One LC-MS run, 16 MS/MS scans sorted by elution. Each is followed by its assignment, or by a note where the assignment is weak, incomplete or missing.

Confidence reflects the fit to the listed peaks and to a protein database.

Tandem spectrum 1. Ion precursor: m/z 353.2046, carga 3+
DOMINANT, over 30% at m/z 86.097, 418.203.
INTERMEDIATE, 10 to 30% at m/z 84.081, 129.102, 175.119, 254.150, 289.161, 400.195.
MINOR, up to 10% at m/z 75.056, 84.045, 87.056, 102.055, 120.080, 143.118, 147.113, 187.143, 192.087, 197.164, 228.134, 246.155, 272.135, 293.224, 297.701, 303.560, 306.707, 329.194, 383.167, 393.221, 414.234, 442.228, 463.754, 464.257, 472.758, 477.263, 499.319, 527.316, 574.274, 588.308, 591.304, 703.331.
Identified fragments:
84.05: imm. E-H2O
84.08: imm. K-NH3
86.10: imm. L/I
87.06: imm. N
102.06: imm. E
175.12: y1
272.14: y2-NH3
289.16: y2
400.20: y3-H2O
414.23: internal KIN(+0.98)G
418.20: y3
463.75: y8-H2O++
472.76: y8++
499.32: a5
527.32: b5
588.31: y5
703.33: y6
Candidate: IKIN(+0.98)GLENR
Assignment confidence: 0.99
Theoretical neutral mass: 1056.5928 Da
Backbone bonds with an ion: 7 of 8
Source protein: Filamin B (FLNB, E1BKX7)
Protein's organism: Bos taurus
Neutral mass: 1056.592 Da

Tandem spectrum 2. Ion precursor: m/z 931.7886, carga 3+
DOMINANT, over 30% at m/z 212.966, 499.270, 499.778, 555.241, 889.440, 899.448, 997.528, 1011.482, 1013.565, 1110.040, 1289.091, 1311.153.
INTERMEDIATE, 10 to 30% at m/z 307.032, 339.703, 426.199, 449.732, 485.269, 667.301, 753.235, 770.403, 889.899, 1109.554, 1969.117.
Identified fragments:
426.20: internal PVND
449.73: b9++
499.27: b10++
555.24: internal PVNDE
770.40: b7
889.44: b18++
997.53: b10
1011.48: b20++
1109.55: b22++
Candidate: KKPSEEAAGVPTGGPQENPM(+15.99)PVNDEVV via the M+1 peak
Assignment confidence: 0.50
Alternatives: KKPSEEAAGVPTGGPQENPM(+15.99)PVN(+0.98)DEVV (0.10)
The extra dalton could be deamidation or an isotope peak.
Neutral mass: 2792.344 Da (M+1 peak)

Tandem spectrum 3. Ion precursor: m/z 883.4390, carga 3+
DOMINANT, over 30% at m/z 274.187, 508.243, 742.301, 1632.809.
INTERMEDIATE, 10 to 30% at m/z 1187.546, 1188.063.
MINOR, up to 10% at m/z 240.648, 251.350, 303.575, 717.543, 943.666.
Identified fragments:
274.19: y2
508.24: y8++
742.30: internal PRDEED
1187.55: b22++
1632.81: b16
Candidate: LLSVEEAEGPRPPAADPRDEEDVR via the M+1 peak
Assignment confidence: 0.60
Neutral mass: 2647.295 Da (M+1 peak)

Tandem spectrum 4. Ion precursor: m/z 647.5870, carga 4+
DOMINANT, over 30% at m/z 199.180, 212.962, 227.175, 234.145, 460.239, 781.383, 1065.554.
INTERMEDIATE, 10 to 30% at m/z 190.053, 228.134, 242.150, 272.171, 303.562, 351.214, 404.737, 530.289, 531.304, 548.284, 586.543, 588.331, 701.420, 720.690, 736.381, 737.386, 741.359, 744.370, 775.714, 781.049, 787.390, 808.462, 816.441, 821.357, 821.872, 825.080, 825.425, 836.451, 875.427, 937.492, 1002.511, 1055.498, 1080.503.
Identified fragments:
199.18: a2
227.18: b2
234.15: y2
351.21: y6++
460.24: y4
588.33: y5
701.42: y6
720.69: y18+++
744.37: y19+++
816.44: y7
1002.51: y8
Candidate: LLQAGFHELKETESWDIKPESK via the M+2 peak
Assignment confidence: 0.90
Theoretical neutral mass: 2584.3173 Da
Backbone bonds with an ion: 9 of 21
Source protein: Aspartyl aminopeptidase (DNPEP, Q2HJH1)
Protein's organism: Bos taurus
Neutral mass: 2586.319 Da (M+2 peak)

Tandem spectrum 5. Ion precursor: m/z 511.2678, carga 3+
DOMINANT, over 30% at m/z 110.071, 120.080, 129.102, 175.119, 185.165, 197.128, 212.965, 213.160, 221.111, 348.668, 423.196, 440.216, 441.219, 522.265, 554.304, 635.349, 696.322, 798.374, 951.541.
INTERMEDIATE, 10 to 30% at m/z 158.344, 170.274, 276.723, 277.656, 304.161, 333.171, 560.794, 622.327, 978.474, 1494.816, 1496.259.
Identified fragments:
110.07: imm. H
175.12: y1
185.17: internal VI-CO
213.16: internal VI
221.11: y3++
277.66: y4++
304.16: y2
333.17: y5-H2O++
423.20: b4
440.22: y7-H2O++
441.22: y3
522.27: b5
554.30: y4
635.35: b6
798.37: y6
978.47: b9
Candidate: (+27.99)-GISHVIVDEIHER
Assignment confidence: 0.85
Theoretical neutral mass: 1530.7791 Da
Backbone bonds with an ion: 8 of 12
Source protein: ATP-dependent RNA helicase A (DHX9, Q28141)
Protein's organism: Bos taurus
Neutral mass: 1530.782 Da

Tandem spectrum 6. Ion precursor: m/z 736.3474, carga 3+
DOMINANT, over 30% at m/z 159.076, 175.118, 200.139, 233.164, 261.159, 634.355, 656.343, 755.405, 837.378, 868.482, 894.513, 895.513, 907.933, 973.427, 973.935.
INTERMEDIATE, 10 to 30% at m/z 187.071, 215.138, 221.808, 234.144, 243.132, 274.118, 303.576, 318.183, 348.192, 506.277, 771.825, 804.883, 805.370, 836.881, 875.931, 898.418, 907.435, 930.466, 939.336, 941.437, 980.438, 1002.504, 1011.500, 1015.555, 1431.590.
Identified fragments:
175.12: y1
233.16: a2
261.16: b2
348.19: b3
771.83: y13-NH3++
804.88: y14-CH4SO++
836.88: y14++
837.38: y14++ isotope
898.42: b15-H2O++
907.44: b15++
907.93: b15++ isotope
941.44: y16-CH4SO++
973.43: y16++
973.94: y16++ isotope
980.44: y8
1431.59: y12
Candidate: IFSWLQQEGHLSEEEM(+15.99)AR via the M+1 peak
Assignment confidence: 0.70
Neutral mass: 2206.020 Da (M+1 peak)

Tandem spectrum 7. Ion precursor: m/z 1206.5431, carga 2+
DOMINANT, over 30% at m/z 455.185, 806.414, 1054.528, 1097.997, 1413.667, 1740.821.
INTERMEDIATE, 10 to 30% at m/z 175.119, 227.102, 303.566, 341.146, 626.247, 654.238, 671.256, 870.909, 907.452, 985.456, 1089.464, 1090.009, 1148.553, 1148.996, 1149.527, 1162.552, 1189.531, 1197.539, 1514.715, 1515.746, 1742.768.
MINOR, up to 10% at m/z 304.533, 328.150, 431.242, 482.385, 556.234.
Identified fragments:
175.12: y1
227.10: internal PE
328.15: internal TPE
341.15: internal PEN
455.19: internal PENN
654.24: b6-NH3
671.26: b6
806.41: y6
870.91: y14++
907.45: y7
1054.53: y8
1089.46: y18-NH3++
1098.00: y18++
1197.54: prec-NH3++
1413.67: y11
1514.72: y12
1740.82: y14
Candidate: DTPENNPETPFDFTPENYKR via the M+1 peak
Assignment confidence: 0.90
Theoretical neutral mass: 2410.0713 Da
Backbone bonds with an ion: 8 of 19
Source protein: NADH dehydrogenase [ubiquinone] flavoprotein 2, mitochondrial (NDUFV2, P04394)
Protein's organism: Bos taurus
Neutral mass: 2411.072 Da (M+1 peak)

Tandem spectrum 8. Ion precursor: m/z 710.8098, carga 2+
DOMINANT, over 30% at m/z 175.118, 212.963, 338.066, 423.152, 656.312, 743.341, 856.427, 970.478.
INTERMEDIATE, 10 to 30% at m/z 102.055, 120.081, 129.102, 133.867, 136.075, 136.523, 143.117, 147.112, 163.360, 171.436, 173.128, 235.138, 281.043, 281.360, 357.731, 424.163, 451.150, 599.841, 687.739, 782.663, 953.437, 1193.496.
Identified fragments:
102.06: imm. E
120.08: imm. F
136.08: imm. Y
175.12: y1
281.04: b2
338.07: b3
423.15: a4
451.15: b4
656.31: y5
743.34: y6
856.43: y7
953.44: y8-NH3
970.48: y8
Candidate: C(+47.98)EGINISGNFYR
Assignment confidence: 0.90
Theoretical neutral mass: 1419.6089 Da
Backbone bonds with an ion: 7 of 11
Neutral mass: 1419.605 Da

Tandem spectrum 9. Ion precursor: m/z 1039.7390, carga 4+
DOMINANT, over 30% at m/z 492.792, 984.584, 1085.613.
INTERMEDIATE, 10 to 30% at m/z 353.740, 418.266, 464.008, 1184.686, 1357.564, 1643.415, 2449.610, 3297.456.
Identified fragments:
418.27: y4
492.79: y9++
984.58: y9
1085.61: y10
1184.69: y11
1357.56: b13
Candidate: ITN(+0.98)GTHSEATSEQSQQNSLQDSGPQESEVTPENILTVAK
Assignment confidence: 0.40
Alternatives: ITNGTHSEATSEQSQQN(+0.98)SLQDSGPQESEVTPENILTVAK (0.10)
Neutral mass: 4154.927 Da

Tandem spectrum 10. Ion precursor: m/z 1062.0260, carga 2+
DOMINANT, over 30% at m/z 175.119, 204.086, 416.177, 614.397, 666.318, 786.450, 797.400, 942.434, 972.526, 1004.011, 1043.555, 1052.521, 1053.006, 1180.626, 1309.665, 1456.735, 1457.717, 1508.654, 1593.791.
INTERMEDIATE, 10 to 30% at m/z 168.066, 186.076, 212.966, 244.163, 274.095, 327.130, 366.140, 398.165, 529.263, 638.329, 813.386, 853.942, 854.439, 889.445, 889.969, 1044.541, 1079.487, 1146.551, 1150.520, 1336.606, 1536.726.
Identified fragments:
175.12: y1
327.13: b4-H2O
398.17: b5-H2O
416.18: b5
529.26: b6
614.40: y6
638.33: a7
666.32: b7
786.45: y8
797.40: y14++
813.39: b8
853.94: y15++
854.44: y15++ isotope
942.43: b9
972.53: y9
1004.01: y19++
1043.56: y10
1052.52: prec-H2O++
1053.01: prec-NH3++
1079.49: b10
1150.52: b11
1180.63: y11
1309.67: y12
1336.61: b12
1456.74: y13
1508.65: b14
1593.79: y14
Candidate: DGTAAIHFEHAWGDGVAVLR via the M+1 peak
Assignment confidence: 0.99
Theoretical neutral mass: 2121.0392 Da
Backbone bonds with an ion: 11 of 19
Source protein: Carnitine O-palmitoyltransferase 2, mitochondrial (CPT2, Q2KJB7)
Protein's organism: Bos taurus
Neutral mass: 2122.037 Da (M+1 peak)

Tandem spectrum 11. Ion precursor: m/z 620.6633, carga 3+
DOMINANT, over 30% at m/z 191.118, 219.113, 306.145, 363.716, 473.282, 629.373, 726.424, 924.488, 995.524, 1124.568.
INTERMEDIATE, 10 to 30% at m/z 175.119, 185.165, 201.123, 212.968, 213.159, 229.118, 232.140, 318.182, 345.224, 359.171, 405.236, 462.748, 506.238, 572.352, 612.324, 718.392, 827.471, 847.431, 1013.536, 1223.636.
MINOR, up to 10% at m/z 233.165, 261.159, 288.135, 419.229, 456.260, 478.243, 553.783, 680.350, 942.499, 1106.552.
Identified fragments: no ion series assigned
Candidate: unknown
Neutral mass: 1858.968 Da

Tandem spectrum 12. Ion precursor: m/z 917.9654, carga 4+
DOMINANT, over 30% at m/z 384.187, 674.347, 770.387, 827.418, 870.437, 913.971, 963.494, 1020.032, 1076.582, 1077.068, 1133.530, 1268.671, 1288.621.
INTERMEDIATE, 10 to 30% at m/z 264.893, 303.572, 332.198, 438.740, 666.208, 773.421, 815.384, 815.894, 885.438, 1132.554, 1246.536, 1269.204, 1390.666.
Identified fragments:
384.19: internal PSAQ
674.35: b7
770.39: y15++
870.44: y17++
913.97: y18++
963.49: y19++
1020.03: y20++
1076.58: y21++
1133.53: b12
Candidate: SGLAM(+15.99)VVN(+0.98)GSAEPSAQLLVSSIGVVGTAEENRGHSAR via the M+1 peak
Assignment confidence: 0.50
Alternatives: SGLAM(+15.99)VVNGSAEPSAQ(+0.98)LLVSSIGVVGTAEENRGHSAR via the M+1 peak (0.05)
Neutral mass: 3667.832 Da (M+1 peak)

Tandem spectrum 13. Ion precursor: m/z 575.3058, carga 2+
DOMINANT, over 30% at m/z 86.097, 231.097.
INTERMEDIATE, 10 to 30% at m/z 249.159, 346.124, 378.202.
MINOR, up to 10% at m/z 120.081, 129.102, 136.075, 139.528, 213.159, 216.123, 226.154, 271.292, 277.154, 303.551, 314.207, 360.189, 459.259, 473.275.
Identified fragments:
86.10: imm. L/I
136.08: imm. Y
213.16: internal LV
231.10: y2
249.16: a2
277.15: b2
314.21: internal TLV
346.12: y3
360.19: b3-H2O
378.20: b3
473.28: b4-H2O
Candidate: LYTLVLTDPD
Assignment confidence: 0.75
Neutral mass: 1148.597 Da

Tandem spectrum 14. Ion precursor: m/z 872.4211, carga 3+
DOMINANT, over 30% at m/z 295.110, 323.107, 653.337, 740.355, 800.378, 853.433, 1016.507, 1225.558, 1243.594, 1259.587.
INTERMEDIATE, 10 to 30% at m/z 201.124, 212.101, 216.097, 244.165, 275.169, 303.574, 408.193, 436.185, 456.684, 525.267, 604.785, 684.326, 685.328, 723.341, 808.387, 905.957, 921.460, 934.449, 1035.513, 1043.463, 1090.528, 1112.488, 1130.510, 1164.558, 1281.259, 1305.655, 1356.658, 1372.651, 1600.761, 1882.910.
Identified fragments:
201.12: internal LS
216.10: internal SQ
275.17: y2
295.11: a2
323.11: b2
408.19: a3
436.19: b3
456.68: b8-H2O++
525.27: y4
653.34: y5
723.34: y6-NH3
740.36: y6
800.38: b14++
853.43: y7
1016.51: y8
1043.46: b9
1090.53: y19++
1112.49: b10-H2O
1130.51: b10
1225.56: b11-H2O
1243.59: b11
1259.59: y10
1356.66: b12
1372.65: y11
Candidate: (+27.99)-M(+15.99)FLGDNAHLSIINEYLSQSYQK
Assignment confidence: 0.60
Neutral mass: 2614.241 Da

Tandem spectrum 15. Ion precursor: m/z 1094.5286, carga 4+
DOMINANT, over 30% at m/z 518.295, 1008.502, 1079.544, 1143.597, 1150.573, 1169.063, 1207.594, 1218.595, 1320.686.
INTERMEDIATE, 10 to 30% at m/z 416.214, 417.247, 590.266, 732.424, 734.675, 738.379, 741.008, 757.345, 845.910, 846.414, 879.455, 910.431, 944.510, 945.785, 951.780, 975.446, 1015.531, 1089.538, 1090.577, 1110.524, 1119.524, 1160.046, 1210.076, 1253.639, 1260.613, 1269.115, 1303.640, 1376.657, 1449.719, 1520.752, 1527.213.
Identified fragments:
416.21: internal VTSQ
417.25: y3
518.30: y4
732.42: y6
757.35: b6
845.91: b13++
846.41: b21+++
879.46: y7
910.43: b14++
944.51: y8-CH4SO
951.78: b24+++
1008.50: y8
1079.54: y9
1089.54: prec-H2O++++
1110.52: b18-H2O++
1119.52: b18++
1143.60: y11-CH4SO
1150.57: y10
1160.05: b19-H2O++
1169.06: b19++
1207.59: y11
1210.08: b20-NH3++
1218.60: b20++
1260.61: b21-NH3++
1269.12: b21++
1303.64: y12-NH3
1320.69: y12
1376.66: b23++
1449.72: y13
1520.75: y14
1527.21: b26++
Candidate: NREELDKYWSQQIEESTTVVTSQTAEIGAAEM(+15.99)TLTELR via the M+2 peak
Assignment confidence: 0.95
Theoretical neutral mass: 4372.1017 Da
Backbone bonds with an ion: 19 of 37
Neutral mass: 4374.085 Da (M+2 peak)

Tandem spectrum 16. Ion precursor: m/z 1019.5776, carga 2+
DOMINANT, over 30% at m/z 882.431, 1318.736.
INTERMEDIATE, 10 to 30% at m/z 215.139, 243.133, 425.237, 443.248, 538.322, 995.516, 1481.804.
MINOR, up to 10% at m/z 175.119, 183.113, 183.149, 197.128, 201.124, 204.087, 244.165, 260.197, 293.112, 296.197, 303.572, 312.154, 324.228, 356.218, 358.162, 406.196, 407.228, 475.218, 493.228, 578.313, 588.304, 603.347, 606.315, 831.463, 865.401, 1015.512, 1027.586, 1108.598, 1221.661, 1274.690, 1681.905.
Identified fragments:
175.12: y1
183.11: internal IS-H2O
201.12: internal IS
215.14: a2
243.13: b2
324.23: internal PLL
356.22: b3
425.24: b4-H2O
443.25: b4
538.32: b5-H2O
865.40: y8-NH3
882.43: y8
995.52: y9
1108.60: y10
1318.74: y12
1481.80: y13
1681.91: y15
Candidate: ELISLYPLLLPTSSSFTR via the M+1 peak
Assignment confidence: 0.90
Theoretical neutral mass: 2036.1194 Da
Backbone bonds with an ion: 9 of 17
Source protein: Transforming growth factor-beta receptor-associated protein 1 (TGFBRAP1, A7MB11)
Protein's organism: Bos taurus
Neutral mass: 2037.141 Da (M+1 peak)

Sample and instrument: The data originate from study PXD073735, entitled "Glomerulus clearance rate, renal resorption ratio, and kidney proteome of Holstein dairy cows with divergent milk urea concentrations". The biological source of the sample is Bos taurus. Sample details: strain: German Holstein; material: kidney cortex and medulla; medium: total mixed ration, 15% crude protein. Proteins were subjected to digestion with trypsin. Spectrometer: Q Exactive HF.